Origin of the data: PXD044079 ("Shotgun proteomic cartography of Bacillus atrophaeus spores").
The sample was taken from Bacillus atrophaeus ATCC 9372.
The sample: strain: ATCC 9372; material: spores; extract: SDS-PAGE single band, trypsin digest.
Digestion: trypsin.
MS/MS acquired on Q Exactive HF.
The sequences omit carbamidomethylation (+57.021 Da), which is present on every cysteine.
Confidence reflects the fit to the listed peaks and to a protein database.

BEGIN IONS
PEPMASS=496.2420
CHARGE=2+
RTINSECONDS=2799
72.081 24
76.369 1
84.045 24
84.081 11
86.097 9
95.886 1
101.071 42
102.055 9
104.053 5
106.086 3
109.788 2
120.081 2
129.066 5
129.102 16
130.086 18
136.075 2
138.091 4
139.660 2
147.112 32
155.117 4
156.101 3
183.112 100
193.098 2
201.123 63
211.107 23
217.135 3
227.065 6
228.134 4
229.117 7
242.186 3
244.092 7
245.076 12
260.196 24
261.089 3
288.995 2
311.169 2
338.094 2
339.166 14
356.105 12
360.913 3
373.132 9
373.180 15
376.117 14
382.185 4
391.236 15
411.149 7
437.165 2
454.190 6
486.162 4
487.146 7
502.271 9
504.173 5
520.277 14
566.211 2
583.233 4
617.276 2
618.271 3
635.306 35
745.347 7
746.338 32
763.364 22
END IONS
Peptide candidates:
1. EVQDEMLK (confidence 99%)
PTMs: none
Formula: C41H70N10O16S
Calculated mass: 990.4692 Da
Protein: 3-oxoacyl-[acyl-carrier-protein] reductase (BATR1942_05750, A0ABN3Z7Z1)
Protein positions: 198-205
Organism: Bacillus atrophaeus
Observed mass: 990.469 Da
Peak annotations: immonium V = 72.081, immonium E-H2O = 84.045, immonium K-NH3 = 84.081, immonium L/I = 86.097, immonium Q = 101.071, a1 = 102.055, immonium M = 104.053, y1-H2O = 129.102, y1-NH3 = 130.086, y1 = 147.112, a2 = 201.123, b2-H2O = 211.107, internal DE-H2O = 227.065, internal VQ = 228.134, b2 = 229.117, y2-H2O = 242.186, internal QD = 244.092, internal DE = 245.076, y2 = 260.196, internal EM = 261.089, b3-H2O = 339.166, internal QDE = 373.132, y6-H2O++ = 373.180, internal DEM = 376.117, y6++ = 382.185, y3 = 391.236, b4-H2O = 454.190, y4-H2O = 502.271, internal QDEM = 504.173, y4 = 520.277, b5-H2O = 583.233, y5 = 635.306, y6-H2O = 745.347, y6-NH3 = 746.338, y6 = 763.364